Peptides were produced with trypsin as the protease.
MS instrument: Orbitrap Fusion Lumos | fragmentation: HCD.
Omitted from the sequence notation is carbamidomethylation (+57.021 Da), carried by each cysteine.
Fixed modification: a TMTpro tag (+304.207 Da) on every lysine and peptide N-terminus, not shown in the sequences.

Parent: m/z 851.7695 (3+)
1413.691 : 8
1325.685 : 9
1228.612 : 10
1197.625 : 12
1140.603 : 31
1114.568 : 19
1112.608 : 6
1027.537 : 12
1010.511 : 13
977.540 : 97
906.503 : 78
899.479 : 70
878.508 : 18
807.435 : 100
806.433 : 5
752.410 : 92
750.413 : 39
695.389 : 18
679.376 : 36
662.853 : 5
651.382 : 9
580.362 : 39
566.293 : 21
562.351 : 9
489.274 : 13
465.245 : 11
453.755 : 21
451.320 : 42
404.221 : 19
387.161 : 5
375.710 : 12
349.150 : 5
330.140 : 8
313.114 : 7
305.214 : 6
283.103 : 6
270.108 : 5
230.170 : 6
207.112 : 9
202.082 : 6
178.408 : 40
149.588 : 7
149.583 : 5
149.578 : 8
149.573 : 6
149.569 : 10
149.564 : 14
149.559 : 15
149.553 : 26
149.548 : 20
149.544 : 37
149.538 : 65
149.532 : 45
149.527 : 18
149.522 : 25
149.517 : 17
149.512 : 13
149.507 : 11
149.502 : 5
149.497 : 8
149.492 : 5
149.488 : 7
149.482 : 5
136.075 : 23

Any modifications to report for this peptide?
Negative.

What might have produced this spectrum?
CTIAGVAYGQNSQFGDEK
Est. probability: 99%

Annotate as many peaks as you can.
Y immonium 136.075, int(NS) 202.082, whole tag 305.214, int(QNS) 330.140, int(YGQ) 349.150, int(GQNS) 387.161, y1 451.320, b1 465.245, y2-H2O 562.351, b2 566.293, y2 580.362, a3 651.382, b3 679.376, y3 695.389, b4 750.413, y4 752.410, b5 807.435, a6 878.508, y5 899.479, b6 906.503, b7 977.540, y6-NH3 1010.511, y6 1027.537, a8 1112.608, y7 1114.568, b8 1140.603, b9 1197.625, y8 1228.612, b10 1325.685, y10 1413.691

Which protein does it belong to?
Isoform 2 of Phospholipid-transporting ATPase IA (ATP8A1, Q9Y2Q0-2), residues 424 to 441 (shared; other genes: 1).

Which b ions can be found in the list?
b1, b2, b3, b4, b5, b6, b7, b8, b9 and b10.

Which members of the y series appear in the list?
y1, y2, y3, y4, y5, y6, y7, y8 and y10.

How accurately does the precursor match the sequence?
The calculated value is m/z 851.7682, and the resulting error is +1.6 ppm.